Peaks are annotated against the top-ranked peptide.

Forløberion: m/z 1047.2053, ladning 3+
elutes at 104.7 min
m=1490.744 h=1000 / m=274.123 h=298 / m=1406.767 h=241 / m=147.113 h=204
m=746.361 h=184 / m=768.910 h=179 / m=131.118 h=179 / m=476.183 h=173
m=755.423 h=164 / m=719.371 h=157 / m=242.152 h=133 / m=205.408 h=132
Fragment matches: y1 at 147.113; b2 at 274.123; b4 at 476.183; y5 at 719.371; b13 2+ at 768.910
Proposed peptides:
1) IC(cam)SDILDIIDKHLIPSAGTGEATVFYYK 60%

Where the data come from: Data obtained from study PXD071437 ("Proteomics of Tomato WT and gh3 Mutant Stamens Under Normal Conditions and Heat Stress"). Taxon: Solanum lycopersicum. Recorded for this sample: strain: Micro-Tom; material: stamens from 10 mm floral buds. Protease used: trypsin. Mass spectrometer: Q Exactive.